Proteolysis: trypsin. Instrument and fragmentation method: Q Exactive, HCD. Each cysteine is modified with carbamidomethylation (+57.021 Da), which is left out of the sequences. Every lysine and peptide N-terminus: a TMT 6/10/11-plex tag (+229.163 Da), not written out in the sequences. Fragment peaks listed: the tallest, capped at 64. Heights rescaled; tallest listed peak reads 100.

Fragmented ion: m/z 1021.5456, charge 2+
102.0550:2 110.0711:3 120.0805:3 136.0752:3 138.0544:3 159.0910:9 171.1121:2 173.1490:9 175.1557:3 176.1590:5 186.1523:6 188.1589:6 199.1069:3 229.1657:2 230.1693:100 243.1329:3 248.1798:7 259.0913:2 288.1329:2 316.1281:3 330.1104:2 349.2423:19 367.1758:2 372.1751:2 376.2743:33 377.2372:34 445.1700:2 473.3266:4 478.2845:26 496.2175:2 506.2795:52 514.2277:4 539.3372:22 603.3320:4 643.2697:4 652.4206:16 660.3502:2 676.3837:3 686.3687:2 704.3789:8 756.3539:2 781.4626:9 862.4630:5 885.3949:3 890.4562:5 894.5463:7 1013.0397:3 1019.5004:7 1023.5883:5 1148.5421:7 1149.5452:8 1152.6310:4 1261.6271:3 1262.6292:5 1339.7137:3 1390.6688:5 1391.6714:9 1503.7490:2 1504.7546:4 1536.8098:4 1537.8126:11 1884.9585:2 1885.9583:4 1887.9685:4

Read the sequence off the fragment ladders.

Neutral precursor mass: 2041.077 Da, from m/z 1021.5456 at charge 2+.

y series, read from the C-terminus, starting from water plus a proton (19.018):
y1 376.2743: +357.2565 = K(+229.16)
y2 539.3372: +163.0629 = Y
y3 652.4206: +113.0834 = L/I
y4 781.4626: +129.0420 = E
y5 894.5463: +113.0837 = L/I
y6 1023.5883: +129.0420 = E
y7 1152.6310: +129.0427 = E
y? 1536.8098: +384.1788 = a gap (residues unknown)
MH+ exceeds the last y ion by 505.27, corresponding to a gap (could be E + F, after taking off the terminal +229.16, in either order)

b series from the N-terminal end, starting value H+ (1.007):
b1 377.2372: +376.2299 = F with the terminal +229.16
b2 506.2795: +129.0423 = E
b3 603.3320: +97.0525 = P
b4 704.3789: +101.0469 = T
b5 890.4562: +186.0773 = W
b6 1019.5004: +129.0442 = E
b7 1148.5421: +129.0417 = E
b8 1261.6271: +113.0850 = L/I
b9 1390.6688: +129.0417 = E
b10 1503.7490: +113.0802 = L/I
Gap between the last b ion and the whole peptide (MH+, less water): 520.32 = a gap (could be K(+229.16) + Y, in either order)

FEPTWEELELYK, calculated mass 2041.081 Da, is the peptide that was matched. These steps cannot tell L from I.

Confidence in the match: very strong
Fragment assignments: imm E = 102.0550, imm F = 120.0805, imm Y = 136.0752, imm W = 159.0910, PT-CO internal = 171.1121, PT internal = 199.1069, whole tag = 230.1693, EL internal = 243.1329, EE internal = 259.0913, TW internal = 288.1329, WE internal = 316.1281, a(1) = 349.2423, EEL internal = 372.1751, y(1) = 376.2743, b(1) = 377.2372, WEE internal = 445.1700, a(2) = 478.2845, b(2) = 506.2795, EPTW internal = 514.2277, y(2) = 539.3372, b(3) = 603.3320, PTWEE internal = 643.2697, y(3) = 652.4206, a(4) = 676.3837, b(4)-H2O = 686.3687, b(4) = 704.3789, PTWEEL internal = 756.3539, y(4) = 781.4626, a(5) = 862.4630, b(5) = 890.4562, y(5) = 894.5463, p-NH3++ = 1013.0397, b(6) = 1019.5004, y(6) = 1023.5883, b(7) = 1148.5421, b(7) isotope = 1149.5452, y(7) = 1152.6310, b(8) = 1261.6271, b(8) isotope = 1262.6292, b(9) = 1390.6688, b(10) = 1503.7490, y(10) = 1536.8098